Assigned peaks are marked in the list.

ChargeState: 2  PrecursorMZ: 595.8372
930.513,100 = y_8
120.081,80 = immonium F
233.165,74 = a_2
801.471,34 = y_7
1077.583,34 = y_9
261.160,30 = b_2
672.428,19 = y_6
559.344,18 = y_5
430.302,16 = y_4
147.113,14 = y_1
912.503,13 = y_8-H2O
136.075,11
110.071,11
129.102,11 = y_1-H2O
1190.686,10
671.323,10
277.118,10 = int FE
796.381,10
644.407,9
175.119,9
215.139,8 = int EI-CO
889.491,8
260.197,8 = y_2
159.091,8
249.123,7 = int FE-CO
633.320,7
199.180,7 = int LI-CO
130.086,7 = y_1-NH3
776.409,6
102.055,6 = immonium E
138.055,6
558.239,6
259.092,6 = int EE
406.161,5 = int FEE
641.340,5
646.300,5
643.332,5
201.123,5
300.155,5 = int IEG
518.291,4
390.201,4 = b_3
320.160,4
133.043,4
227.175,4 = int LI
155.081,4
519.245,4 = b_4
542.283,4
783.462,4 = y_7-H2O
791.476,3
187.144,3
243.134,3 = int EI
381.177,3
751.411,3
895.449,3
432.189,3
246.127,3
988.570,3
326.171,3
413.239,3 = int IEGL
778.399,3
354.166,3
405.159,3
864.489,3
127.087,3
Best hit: LFEEIEGLIK
Posterior probability: 0.99
Calculated monoisotopic mass: 1189.6594 Da; Mass error: +0.3 ppm; Precursor neutral mass: 1189.660 Da; Order taken from the database: G7-L8

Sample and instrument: organism=Nicotiana benthamiana. Proteolysis was carried out with trypsin. Fragment m/z values are singly charged equivalents where a charge could be assigned, and as recorded otherwise.